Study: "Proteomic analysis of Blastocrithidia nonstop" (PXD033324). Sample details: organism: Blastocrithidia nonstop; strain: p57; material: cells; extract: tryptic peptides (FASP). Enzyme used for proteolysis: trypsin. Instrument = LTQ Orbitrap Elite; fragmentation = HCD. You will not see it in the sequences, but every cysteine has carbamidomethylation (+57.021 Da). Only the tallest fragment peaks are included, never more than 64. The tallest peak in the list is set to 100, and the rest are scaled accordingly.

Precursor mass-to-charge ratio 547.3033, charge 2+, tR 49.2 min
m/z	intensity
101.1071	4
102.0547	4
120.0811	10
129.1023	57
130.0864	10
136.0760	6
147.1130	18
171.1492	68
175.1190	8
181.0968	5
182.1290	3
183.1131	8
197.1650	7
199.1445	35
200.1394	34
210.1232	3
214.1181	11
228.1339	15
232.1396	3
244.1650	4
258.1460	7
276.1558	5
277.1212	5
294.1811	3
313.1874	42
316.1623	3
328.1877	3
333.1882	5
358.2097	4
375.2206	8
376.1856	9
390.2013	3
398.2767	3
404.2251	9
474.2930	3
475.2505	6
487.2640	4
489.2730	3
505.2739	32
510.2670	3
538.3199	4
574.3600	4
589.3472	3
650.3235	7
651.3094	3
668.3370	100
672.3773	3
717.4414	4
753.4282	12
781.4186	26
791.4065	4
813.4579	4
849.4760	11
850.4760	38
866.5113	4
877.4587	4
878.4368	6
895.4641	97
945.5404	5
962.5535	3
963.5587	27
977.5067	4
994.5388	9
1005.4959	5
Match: VVNLYTATGR
ID confidence: 50%
Could also be: VVNIYTATGR (50%)
Fragment assignments (best match): imm(Y) at 136.08, a2 at 171.15, y1 at 175.12, b2 at 199.14, internal NL-28 at 200.14, internal VN at 214.12, internal NL at 228.13, y2 at 232.14, b3 at 313.19, y3-17 at 316.16, y3 at 333.19, y4 at 404.23, y5-18 at 487.26, y5 at 505.27, y6-18 at 650.32, y6-17 at 651.31, y6 at 668.34, b6-18 at 672.38, y7 at 781.42, y8-18 at 877.46, y8-17 at 878.44, y8 at 895.46, y9-17 at 977.51, y9 at 994.54